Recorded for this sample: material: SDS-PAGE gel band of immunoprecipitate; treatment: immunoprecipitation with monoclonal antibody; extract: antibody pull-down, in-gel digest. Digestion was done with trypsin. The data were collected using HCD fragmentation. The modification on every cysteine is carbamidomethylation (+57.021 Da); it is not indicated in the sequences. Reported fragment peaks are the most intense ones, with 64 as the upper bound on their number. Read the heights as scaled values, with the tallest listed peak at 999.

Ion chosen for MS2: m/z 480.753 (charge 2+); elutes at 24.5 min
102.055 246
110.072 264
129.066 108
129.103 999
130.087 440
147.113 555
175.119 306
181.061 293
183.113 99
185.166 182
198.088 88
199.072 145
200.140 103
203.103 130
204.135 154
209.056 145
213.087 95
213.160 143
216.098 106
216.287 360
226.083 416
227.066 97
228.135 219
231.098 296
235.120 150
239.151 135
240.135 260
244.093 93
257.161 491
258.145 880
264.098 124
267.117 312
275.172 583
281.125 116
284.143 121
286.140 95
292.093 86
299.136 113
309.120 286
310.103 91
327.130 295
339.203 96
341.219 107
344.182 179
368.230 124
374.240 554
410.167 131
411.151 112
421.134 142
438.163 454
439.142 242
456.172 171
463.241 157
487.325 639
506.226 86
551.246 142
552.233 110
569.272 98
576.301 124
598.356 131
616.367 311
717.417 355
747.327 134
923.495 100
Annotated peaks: 147.113 -> y1, 275.172 -> y2, 374.240 -> y3, 487.325 -> y4, 616.367 -> y5, 717.417 -> y6, 244.093 -> b2, 129.103 -> y1-H2O, 130.087 -> y1-NH3, 257.161 -> y2-H2O, 258.145 -> y2-NH3, 598.356 -> y5-H2O, 226.083 -> b2-H2O, 227.066 -> b2-NH3, 327.130 -> b3-H2O, 456.172 -> b4-H2O, 102.055 -> a1, 216.098 -> a2, 341.219 -> internal-LVQ, 344.182 -> internal-TEL
Candidate sequences:
- ENTELVQK, probability 99%
Mods: none | Chemical formula: C40H69N11O16 | Cleavages seen: 6 of 7 | Protein: Transport and Golgi organization protein 1 homolog (MIA3, Q5JRA6) | Residues: 1226-1233 | Order not shown by the fragments: E1-N2